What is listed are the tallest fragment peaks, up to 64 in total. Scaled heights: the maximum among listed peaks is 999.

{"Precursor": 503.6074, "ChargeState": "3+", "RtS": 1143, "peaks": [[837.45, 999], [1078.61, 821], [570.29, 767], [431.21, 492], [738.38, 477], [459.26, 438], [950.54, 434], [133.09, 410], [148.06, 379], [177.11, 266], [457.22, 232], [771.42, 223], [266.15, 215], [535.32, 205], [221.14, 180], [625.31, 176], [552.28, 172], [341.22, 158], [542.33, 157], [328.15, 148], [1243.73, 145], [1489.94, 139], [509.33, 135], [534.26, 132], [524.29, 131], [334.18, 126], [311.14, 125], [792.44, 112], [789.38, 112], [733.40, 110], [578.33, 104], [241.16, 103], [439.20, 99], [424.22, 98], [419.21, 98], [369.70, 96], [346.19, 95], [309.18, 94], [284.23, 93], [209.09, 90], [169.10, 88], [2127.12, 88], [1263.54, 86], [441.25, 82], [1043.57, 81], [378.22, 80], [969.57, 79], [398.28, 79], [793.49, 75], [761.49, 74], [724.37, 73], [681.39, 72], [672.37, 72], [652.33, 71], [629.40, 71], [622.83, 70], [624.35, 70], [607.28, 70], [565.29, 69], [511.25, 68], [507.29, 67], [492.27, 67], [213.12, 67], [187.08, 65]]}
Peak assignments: 148.06 -> y1 +E, 431.21 -> y4 +PSV, 672.37 -> y6 +LQ, 771.42 -> y7 +V, 570.29 -> b6, 738.38 -> b8 +PA, 837.45 -> b9 +V, 950.54 -> b10 +L, 1078.61 -> b11 +Q, 424.22 -> b5-H2O, 552.28 -> b6-H2O, 169.10 -> int PA, 341.22 -> int VLQ
Suggested sequence: LPGSSQPAVLQPSVE
Reliability: highly likely
Close rivals: -
Modified residues: none
Formula: C66H109N17O23
Theoretical neutral mass: 1507.7882 Da
Precursor mass error: +8.0 ppm
Bond coverage: 6 of 14
Protein: Secretory carrier-associated membrane protein 2 (SCAMP2, O15127)
Position in protein: 54-68
Species: Homo sapiens
Precursor neutral mass: 1507.800 Da
Order not shown by the fragments: L1-Q6, P7-A8, P12-V14

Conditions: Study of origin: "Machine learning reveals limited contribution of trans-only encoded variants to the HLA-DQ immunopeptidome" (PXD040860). Sample organism: Homo sapiens. Sample details: run type: fraction series; strain: IHW09013; material: HLA-homozygous B lymphoblastoid cells; medium: RPMI with 15% fetal bovine serum and sodium pyruvate; extract: HLA-DQ-bound peptides (SPVL3 antibody affinity eluate); fraction: RP-HPLC fraction 20. Take into account that no protease digestion was applied to these peptides. Instrument used: TripleTOF 5600.